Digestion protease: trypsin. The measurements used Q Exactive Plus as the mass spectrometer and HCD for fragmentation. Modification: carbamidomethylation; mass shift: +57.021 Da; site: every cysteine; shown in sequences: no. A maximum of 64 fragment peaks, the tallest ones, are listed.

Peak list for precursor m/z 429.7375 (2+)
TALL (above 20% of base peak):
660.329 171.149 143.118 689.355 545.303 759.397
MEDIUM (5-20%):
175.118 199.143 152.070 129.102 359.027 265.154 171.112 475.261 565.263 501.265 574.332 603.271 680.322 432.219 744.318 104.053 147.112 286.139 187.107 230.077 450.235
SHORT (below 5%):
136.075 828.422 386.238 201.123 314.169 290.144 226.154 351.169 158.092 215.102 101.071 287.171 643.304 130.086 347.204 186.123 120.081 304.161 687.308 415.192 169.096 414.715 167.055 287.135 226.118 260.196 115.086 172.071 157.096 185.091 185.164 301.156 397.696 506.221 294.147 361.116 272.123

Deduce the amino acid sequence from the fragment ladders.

Precursor m/z 429.7375 at 2+ works out to 857.460 Da neutral mass.

We read the y series from the C-terminus, starting from water plus a proton (19.018):
y1 175.118: +156.100 = R
y2 304.161: +129.043 = E
y3 432.219: +128.058 = Q
y4 545.303: +113.084 = L/I
y5 660.329: +115.026 = D
y6 759.397: +99.068 = V
What is left from the last y ion to MH+: 99.07 = V

From a start of one proton (1.007), the b ions read from the N-terminal end:
b2 199.143: +198.136 = tentatively V + V
b3 314.169: +115.026 = D

This spectrum was matched to VVDIQER, which has a computed mass of 857.461 Da. Telling L from I takes more than these masses.

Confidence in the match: 99%
Fragment matches:
101.071 imm(Q)
158.092 y1-NH3+
171.149 a2+
175.118 y1+
187.107 VD-CO internal
199.143 b2+
215.102 VD internal
287.135 y2-NH3+
304.161 y2+
314.169 b3+
415.192 y3-NH3+
432.219 y3+
545.303 y4+
643.304 y5-NH3+
660.329 y5+
759.397 y6+